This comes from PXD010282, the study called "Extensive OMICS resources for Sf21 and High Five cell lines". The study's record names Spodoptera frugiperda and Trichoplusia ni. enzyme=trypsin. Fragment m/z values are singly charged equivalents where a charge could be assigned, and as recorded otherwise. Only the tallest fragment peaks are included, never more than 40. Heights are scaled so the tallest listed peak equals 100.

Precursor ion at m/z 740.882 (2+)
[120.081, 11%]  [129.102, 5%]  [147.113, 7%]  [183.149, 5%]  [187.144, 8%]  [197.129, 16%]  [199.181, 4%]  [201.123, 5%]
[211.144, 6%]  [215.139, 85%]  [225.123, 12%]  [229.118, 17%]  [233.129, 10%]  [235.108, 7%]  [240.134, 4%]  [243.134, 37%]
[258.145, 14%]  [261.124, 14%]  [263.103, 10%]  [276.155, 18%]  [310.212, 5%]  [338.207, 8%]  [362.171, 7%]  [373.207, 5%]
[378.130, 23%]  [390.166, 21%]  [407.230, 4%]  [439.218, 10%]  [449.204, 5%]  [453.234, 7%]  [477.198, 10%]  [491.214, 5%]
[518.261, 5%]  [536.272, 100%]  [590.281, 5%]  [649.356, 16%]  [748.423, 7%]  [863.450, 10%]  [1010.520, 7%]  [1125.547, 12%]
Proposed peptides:
  ELIDFDVLPYEK (confident)
Molecular formula: C70H105N13O22
Matched intensity: 91%
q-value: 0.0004
Organism: Spodoptera frugiperda
Neutral mass: 1479.749 Da
Order taken from the database: E1-L2
Identified fragments: 147.11 y1+ | 276.16 y2+ | 439.22 y3+ | 536.27 y4+ | 649.36 y5+ | 748.42 y6+ | 863.45 y7+ | 1010.52 y8+ | 1125.55 y9+ | 243.13 b2+ | 129.10 y1-H2O+ | 258.15 y2-H2O+ | 518.26 y4-H2O+ | 225.12 b2-H2O+ | 338.21 b3-H2O+ | 453.23 b4-H2O+ | 215.14 a2+ | 183.15 LP-CO internal | 201.12 ID-CO internal | 211.14 LP internal | 229.12 ID internal | 233.13 PY-CO internal | 235.11 DF-CO internal | 261.12 PY internal | 263.10 DF internal | 310.21 VLP internal | 362.17 FDV internal | 378.13 DFD internal | 390.17 PYE internal | 477.20 DFDV internal | 491.21 IDFD internal | 120.08 F immonium